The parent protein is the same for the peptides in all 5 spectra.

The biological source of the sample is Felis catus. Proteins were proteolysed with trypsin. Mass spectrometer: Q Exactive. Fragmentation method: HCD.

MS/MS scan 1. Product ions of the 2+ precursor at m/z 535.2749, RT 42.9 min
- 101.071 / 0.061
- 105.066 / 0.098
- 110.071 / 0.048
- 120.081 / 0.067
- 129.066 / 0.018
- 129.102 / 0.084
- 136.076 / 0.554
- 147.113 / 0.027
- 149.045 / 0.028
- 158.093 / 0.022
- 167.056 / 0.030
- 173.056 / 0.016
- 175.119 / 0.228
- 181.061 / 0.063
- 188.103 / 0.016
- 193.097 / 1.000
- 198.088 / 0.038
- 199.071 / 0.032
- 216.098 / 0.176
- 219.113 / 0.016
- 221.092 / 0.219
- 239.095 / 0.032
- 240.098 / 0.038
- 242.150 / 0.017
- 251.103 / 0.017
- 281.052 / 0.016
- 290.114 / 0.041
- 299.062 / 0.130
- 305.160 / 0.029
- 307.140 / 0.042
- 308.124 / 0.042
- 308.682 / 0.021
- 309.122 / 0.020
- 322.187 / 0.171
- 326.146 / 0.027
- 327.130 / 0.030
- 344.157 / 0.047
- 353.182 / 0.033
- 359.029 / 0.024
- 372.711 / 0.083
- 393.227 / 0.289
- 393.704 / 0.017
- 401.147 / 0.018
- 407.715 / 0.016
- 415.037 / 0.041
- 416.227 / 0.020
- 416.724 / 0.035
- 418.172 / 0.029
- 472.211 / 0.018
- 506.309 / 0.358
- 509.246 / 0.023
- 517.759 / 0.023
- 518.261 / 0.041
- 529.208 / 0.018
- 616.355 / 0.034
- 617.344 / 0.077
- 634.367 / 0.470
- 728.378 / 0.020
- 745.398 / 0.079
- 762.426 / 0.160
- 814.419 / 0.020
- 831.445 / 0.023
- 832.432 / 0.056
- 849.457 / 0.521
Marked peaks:
175.12 → y1
322.19 → y2
393.23 → y3
506.31 → y4
634.37 → y5
762.43 → y6
849.46 → y7
221.09 → b2
308.12 → b3
158.09 → y1-NH3
305.16 → y2-NH3
617.34 → y5-NH3
745.40 → y6-NH3
831.45 → y7-H2O
832.43 → y7-NH3
416.23 → y7-H2O++
290.11 → b3-H2O
418.17 → b4-H2O
193.10 → a2
188.10 → internal-SQ-CO
198.09 → internal-SQ-H2O
216.10 → internal-SQ
219.11 → internal-AF
242.15 → internal-QL
251.10 → internal-YS
326.15 → internal-SQQ-H2O
344.16 → internal-SQQ
101.07 → Q immonium
120.08 → F immonium
136.08 → Y immonium
Shortlist:
* GYSQQLAFR | firm

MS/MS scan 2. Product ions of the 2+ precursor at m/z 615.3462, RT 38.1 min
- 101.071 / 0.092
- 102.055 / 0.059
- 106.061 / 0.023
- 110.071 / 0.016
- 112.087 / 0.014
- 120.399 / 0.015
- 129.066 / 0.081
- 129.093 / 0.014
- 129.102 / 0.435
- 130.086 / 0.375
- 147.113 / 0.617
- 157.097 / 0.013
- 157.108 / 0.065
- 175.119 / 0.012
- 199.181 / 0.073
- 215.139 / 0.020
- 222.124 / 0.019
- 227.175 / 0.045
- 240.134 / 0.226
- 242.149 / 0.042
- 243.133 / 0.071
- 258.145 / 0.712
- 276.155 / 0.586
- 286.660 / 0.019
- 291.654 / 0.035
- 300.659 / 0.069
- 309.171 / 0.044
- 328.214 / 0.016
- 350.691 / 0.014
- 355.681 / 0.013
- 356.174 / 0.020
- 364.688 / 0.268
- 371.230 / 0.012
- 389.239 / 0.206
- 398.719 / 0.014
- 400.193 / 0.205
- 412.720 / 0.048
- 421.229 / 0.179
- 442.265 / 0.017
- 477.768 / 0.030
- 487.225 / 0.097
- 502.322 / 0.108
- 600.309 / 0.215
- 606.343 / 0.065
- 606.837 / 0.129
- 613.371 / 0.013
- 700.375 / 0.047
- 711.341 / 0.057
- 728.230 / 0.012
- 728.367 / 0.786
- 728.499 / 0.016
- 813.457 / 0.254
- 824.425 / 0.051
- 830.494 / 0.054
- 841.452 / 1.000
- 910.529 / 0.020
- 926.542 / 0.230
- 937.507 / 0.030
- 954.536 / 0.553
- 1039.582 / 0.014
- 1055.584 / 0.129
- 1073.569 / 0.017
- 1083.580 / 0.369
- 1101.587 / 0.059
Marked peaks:
147.11 → y1
276.16 → y2
389.24 → y3
502.32 → y4
830.49 → y7
400.19 → b3
487.23 → b4
600.31 → b5
300.66 → b5++
728.37 → b6
364.69 → b6++
841.45 → b7
421.23 → b7++
954.54 → b8
477.77 → b8++
1083.58 → b9
129.10 → y1-H2O
130.09 → y1-NH3
258.15 → y2-H2O
371.23 → y3-H2O
291.65 → b5-H2O++
711.34 → b6-NH3
355.68 → b6-H2O++
356.17 → b6-NH3++
824.43 → b7-NH3
412.72 → b7-NH3++
937.51 → b8-NH3
700.38 → a6
813.46 → a7
926.54 → a8
1055.58 → a9
606.34 → precursor-H2O++
606.84 → precursor-NH3++
199.18 → internal-LI-CO
215.14 → internal-IE-CO
227.18 → internal-LI
242.15 → internal-LQ
243.13 → internal-IE
442.27 → internal-SLQL
101.07 → Q immonium
102.06 → E immonium
112.09 → R-NH3 immonium
Shortlist:
* RQDSLQLIEK | firm

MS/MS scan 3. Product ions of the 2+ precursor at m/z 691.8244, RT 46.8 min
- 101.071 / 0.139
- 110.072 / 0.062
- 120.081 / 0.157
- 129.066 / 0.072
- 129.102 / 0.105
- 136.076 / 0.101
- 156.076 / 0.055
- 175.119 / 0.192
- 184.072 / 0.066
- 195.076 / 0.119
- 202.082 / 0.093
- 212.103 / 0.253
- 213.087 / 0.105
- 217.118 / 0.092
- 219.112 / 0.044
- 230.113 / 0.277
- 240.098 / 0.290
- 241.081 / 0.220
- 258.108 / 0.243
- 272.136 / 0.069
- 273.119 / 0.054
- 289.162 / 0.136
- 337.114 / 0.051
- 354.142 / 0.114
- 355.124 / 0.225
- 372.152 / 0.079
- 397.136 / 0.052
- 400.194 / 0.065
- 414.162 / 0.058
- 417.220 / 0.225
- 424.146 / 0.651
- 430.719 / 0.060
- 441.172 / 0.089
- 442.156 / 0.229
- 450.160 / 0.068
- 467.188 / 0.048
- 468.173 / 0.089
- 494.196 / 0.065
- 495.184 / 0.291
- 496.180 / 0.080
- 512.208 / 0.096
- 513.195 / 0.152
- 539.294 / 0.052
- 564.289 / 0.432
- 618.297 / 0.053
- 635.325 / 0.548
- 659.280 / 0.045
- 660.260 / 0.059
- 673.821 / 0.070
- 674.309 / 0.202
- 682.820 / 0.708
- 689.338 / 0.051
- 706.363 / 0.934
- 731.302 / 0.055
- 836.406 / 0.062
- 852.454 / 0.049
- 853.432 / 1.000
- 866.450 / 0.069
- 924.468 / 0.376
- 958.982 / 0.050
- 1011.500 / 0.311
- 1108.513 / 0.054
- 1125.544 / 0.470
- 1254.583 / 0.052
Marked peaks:
175.12 → y1
289.16 → y2
417.22 → y3
564.29 → y4
635.33 → y5
706.36 → y6
853.43 → y7
924.47 → y8
1011.50 → y9
1125.54 → y10
1254.58 → y11
258.11 → b2
372.15 → b3
272.14 → y2-NH3
400.19 → y3-NH3
618.30 → y5-NH3
689.34 → y6-NH3
836.41 → y7-NH3
1108.51 → y10-NH3
240.10 → b2-H2O
241.08 → b2-NH3
354.14 → b3-H2O
355.12 → b3-NH3
441.17 → b4-H2O
442.16 → b4-NH3
512.21 → b5-H2O
513.20 → b5-NH3
659.28 → b6-H2O
660.26 → b6-NH3
731.30 → b7-NH3
101.07 → a1
230.11 → a2
682.82 → precursor-H2O++
184.07 → internal-NS-H2O
202.08 → internal-NS
219.11 → internal-AF
273.12 → internal-NSA
120.08 → F immonium
Shortlist:
* QENSAFAAFQNR | firm

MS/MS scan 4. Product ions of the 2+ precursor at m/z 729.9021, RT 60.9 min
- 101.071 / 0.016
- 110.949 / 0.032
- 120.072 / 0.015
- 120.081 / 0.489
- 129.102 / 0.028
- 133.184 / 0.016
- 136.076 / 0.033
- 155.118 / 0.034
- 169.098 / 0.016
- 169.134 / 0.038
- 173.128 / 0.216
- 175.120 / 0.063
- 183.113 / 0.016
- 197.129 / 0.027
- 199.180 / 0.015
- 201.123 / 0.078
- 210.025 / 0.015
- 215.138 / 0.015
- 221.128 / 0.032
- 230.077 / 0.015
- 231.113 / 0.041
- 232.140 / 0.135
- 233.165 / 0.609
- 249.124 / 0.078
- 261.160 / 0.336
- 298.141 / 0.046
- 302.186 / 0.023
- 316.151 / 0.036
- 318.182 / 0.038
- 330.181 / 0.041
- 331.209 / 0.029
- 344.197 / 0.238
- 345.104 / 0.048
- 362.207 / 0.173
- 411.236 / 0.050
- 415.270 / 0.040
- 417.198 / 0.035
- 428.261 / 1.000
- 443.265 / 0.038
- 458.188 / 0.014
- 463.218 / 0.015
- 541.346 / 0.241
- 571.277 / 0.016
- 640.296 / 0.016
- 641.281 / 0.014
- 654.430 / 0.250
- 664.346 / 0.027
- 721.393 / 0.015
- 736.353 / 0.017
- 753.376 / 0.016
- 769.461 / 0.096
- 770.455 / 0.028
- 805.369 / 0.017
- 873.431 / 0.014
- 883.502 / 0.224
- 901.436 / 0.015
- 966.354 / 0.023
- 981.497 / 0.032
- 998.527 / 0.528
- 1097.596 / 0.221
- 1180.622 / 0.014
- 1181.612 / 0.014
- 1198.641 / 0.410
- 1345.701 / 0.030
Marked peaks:
175.12 → y1
232.14 → y2
331.21 → y3
428.26 → y4
541.35 → y5
654.43 → y6
769.46 → y7
883.50 → y8
998.53 → y9
1097.60 → y10
1198.64 → y11
1345.70 → y12
261.16 → b2
362.21 → b3
805.37 → b7
411.24 → y4-NH3
981.50 → y9-NH3
1180.62 → y11-H2O
1181.61 → y11-NH3
344.20 → b3-H2O
443.27 → b4-H2O
901.44 → b8-NH3
233.17 → a2
721.39 → precursor-NH3++
169.13 → internal-PV-CO
173.13 → internal-TV-CO
183.11 → internal-TV-H2O
197.13 → internal-PV
201.12 → internal-TV
221.13 → internal-FT-CO
230.08 → internal-DN
231.11 → internal-FT-H2O
249.12 → internal-FT
298.14 → internal-TVD-H2O
316.15 → internal-TVD
345.10 → internal-DND
458.19 → internal-DNDL
463.22 → internal-FTVD
120.08 → F immonium
Shortlist:
* IFTVDNDLLPVGR | firm

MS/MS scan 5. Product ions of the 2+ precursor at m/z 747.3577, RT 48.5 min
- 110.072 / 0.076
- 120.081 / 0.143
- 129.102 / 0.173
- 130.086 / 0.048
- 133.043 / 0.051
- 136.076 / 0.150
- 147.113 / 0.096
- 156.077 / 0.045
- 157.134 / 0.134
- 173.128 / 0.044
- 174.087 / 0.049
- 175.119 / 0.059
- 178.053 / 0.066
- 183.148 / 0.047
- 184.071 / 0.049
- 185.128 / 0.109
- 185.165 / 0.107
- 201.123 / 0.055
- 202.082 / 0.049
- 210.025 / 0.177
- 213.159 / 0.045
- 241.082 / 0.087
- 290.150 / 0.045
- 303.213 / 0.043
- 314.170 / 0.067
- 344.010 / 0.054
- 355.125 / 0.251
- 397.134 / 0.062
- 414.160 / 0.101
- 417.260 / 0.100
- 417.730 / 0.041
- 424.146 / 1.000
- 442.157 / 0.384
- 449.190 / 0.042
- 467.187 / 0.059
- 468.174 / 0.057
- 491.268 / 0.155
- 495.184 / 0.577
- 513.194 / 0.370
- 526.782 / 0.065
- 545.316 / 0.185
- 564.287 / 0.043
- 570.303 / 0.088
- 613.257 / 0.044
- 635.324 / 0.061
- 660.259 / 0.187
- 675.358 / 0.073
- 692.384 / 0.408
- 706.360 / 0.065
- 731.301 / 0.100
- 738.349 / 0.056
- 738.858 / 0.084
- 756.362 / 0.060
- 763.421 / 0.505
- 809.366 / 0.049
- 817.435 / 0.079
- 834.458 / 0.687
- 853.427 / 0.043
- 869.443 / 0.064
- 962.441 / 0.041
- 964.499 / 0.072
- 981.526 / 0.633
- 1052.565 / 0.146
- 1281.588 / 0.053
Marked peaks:
147.11 → y1
303.21 → y2
417.26 → y3
545.32 → y4
692.38 → y5
763.42 → y6
834.46 → y7
417.73 → y7++
981.53 → y8
491.27 → y8++
1052.57 → y9
526.78 → y9++
570.30 → y10++
241.08 → b2
355.13 → b3
442.16 → b4
513.19 → b5
660.26 → b6
731.30 → b7
129.10 → y1-H2O
130.09 → y1-NH3
675.36 → y5-NH3
817.44 → y7-NH3
964.50 → y8-NH3
424.15 → b4-H2O
495.18 → b5-H2O
414.16 → a4
738.35 → precursor-H2O++
174.09 → internal-NS-CO
184.07 → internal-NS-H2O
202.08 → internal-NS
290.15 → internal-AFA
120.08 → F immonium
Shortlist:
* [Gln->pyro-Glu]-QENSAFAAFQNRK | firm

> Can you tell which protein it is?
Complement C3 (C3, A0ABI8ASK7).